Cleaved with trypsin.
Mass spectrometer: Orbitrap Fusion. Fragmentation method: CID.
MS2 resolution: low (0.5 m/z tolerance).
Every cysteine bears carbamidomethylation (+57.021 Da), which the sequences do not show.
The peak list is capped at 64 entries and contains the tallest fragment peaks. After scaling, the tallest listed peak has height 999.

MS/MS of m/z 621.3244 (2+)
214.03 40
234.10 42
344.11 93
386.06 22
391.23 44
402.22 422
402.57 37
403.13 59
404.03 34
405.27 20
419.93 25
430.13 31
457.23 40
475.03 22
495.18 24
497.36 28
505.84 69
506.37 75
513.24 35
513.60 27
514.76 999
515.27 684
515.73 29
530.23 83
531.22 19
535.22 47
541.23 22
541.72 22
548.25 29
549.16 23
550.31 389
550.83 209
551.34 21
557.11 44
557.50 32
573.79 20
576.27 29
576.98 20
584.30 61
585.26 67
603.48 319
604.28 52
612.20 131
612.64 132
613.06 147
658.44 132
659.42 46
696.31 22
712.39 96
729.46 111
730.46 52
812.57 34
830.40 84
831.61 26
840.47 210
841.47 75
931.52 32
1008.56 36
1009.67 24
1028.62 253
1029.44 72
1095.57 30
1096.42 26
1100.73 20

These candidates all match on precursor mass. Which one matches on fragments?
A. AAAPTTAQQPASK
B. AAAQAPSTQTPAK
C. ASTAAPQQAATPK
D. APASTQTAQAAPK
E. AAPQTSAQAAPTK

Candidate A, AAAPTTAQQPASK. Looking at matched b and y ions, we get 17 for A, 5 for B, 3 for C, 5 for D and 3 for E.

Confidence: high, 99%
Assigned peaks:
y2: 234.10
y4: 402.22
y10^2: 514.76
y5: 530.23
y5 M+1: 531.22
y11^2: 550.31
b7: 584.30
precursor-H2O^2: 612.64
y6: 658.44
y6 M+1: 659.42
b8: 712.39
y7: 729.46
y7 M+1: 730.46
y8: 830.40
b9: 840.47
b9 M+1: 841.47
y9: 931.52
b11: 1008.56
b11 M+1: 1009.67
y10: 1028.62
y10 M+1: 1029.44
b12: 1095.57
b12 M+1: 1096.42